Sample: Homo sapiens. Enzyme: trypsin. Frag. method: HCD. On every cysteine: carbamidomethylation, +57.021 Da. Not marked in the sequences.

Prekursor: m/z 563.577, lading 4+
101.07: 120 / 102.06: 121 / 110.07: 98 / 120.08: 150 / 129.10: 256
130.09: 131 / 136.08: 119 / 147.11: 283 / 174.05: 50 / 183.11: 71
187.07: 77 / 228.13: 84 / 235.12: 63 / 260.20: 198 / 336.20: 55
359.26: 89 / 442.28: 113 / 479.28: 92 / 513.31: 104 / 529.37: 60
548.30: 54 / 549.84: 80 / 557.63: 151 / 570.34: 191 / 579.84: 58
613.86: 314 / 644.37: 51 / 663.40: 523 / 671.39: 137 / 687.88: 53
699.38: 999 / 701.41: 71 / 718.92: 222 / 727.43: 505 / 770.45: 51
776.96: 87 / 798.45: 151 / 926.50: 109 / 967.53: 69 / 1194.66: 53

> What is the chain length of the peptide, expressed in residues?
Number of residues: 21.

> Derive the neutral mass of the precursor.
The neutral mass is 2250.279 Da, from (m/z − 1.00728) × 4.

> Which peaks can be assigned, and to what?
  101.07 Q immonium
  102.06 E immonium
  129.10 y1-H2O+
  130.09 y1-NH3+
  147.11 y1+
  187.07 internal GE
  228.13 internal VQ
  260.20 y2+
  359.26 y3+
  442.28 b4+
  513.31 b5+
  529.37 y5+
  549.84 y10++
  570.34 b6+
  613.86 y11++
  663.40 y12++
  671.39 a7+
  699.38 b7+
  701.41 y7+
  718.92 y13-NH3++
  727.43 y13++
  770.45 a8+
  776.96 y14++
  798.45 b8+
  926.50 b9+

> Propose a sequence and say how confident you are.
SRVVAGEVQVQRLQGDAVVLK (99%)

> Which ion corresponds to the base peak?
The ion b7+ accounts for m/z 699.38: the first 7 residues (SRVVAGE), charge 1+.

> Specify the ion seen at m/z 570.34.
The peak at m/z 570.34 is assigned to b6+, which represents the first 6 residues (SRVVAG), charge 1+.

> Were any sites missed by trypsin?
2 altogether: after R2 and R12.